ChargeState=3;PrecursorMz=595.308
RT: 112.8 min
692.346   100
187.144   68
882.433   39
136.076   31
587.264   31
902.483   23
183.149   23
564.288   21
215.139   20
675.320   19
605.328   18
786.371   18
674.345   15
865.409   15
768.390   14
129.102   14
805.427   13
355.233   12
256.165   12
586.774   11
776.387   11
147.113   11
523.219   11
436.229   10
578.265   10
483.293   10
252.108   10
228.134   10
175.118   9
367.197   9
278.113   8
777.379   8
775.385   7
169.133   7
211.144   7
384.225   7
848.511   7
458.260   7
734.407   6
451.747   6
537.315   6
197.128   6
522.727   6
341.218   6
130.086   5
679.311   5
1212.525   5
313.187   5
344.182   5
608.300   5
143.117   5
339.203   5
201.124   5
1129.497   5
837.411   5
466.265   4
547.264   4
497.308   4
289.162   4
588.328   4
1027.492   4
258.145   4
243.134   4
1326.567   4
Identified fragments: 175.118 is y1 | 289.162 is y2 | 436.229 is y3 | 564.288 is y4 | 692.346 is y5 | 805.427 is y6 | 902.483 is y7 | 451.747 is y7^2 | 258.145 is b2 | 458.260 is b4 | 605.328 is b5 | 768.390 is b6 | 882.433 is b7 | 547.264 is y4-NH3 | 675.320 is y5-NH3 | 865.409 is b7-NH3 | 183.149 is int PI-CO | 201.124 is int TV | 211.144 is int PI | 278.113 is int YN | 339.203 is int PIQ | 136.076 is imm(Y)
Peptide matches:
- KETVFYNPIQQFNR, probability 99%
Molecular formula: C82H122N22O23 | Calculated mass: 1782.9053 Da | Explained intensity: 48% | Bonds covered: 11 of 13 | Protein match: tRNA (guanine(26)-N(2))-dimethyltransferase, mitochondrial (TRM1, P15565) | Location: 57-70 | Measured neutral mass: 1782.902 Da | Residues whose order the peaks leave open: K1-E2, T3-V4

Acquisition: Sample from Saccharomyces cerevisiae. Sample conditions: material: whole cell lysate, affinity pulldown eluate; medium: YPD; time: mid-exponential phase. The proteins underwent trypsin digestion. Mass spectrometer: Q Exactive.